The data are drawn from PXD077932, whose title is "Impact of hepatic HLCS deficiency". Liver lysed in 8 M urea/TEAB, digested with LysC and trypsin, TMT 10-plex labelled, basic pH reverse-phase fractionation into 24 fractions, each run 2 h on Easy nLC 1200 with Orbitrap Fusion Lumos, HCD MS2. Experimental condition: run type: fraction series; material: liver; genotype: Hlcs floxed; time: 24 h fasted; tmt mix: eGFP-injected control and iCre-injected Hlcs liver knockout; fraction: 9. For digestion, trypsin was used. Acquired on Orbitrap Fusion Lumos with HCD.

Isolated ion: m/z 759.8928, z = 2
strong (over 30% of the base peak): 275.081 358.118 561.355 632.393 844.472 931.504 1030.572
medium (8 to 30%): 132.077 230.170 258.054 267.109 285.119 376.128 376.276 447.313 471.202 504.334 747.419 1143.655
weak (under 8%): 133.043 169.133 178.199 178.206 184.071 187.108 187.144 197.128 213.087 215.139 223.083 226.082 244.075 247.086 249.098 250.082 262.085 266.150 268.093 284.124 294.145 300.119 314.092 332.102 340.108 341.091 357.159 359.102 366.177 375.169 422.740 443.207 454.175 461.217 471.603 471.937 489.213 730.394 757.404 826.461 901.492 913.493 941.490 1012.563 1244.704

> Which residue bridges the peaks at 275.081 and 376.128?
The interval measures 101.047 and matches threonine (T), residue mass 101.048.

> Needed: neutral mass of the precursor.
The calculation (m/z − 1.00728) × 2 returns 1517.771 Da.

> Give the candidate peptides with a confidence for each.
NC[+57.0215]TIVSPDAGGAK[+229.1629] (confidence 99%)

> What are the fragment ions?
imm. C(cam)	133.04
internal VS	187.11
internal TI-CO	187.14
internal TI-H2O	197.13
internal PD	213.09
internal TI	215.14
cleaved tag	230.17
internal C[+57.0215]T-H2O	244.08
a2+	247.09
b2-NH3+	258.05
internal C[+57.0215]T	262.09
b2+	275.08
internal PDA	284.12
internal SPD	300.12
internal C[+57.0215]TI-H2O	357.16
b3-H2O+	358.12
b3-NH3+	359.10
internal C[+57.0215]TI	375.17
b3+	376.13
y1+	376.28
y7++	422.74
y2+	447.31
a4+	461.22
b4-H2O+	471.20
b4+	489.21
y3+	504.33
y4+	561.36
y5+	632.39
y6-NH3+	730.39
y6+	747.42
y7-H2O+	826.46
y7+	844.47
y8-H2O+	913.49
y8+	931.50
y9-H2O+	1012.56
y9+	1030.57
y10+	1143.66
y11+	1244.70

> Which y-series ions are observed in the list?
y1, y2, y3, y4, y5, y6, y7, y8, y9, y10 and y11.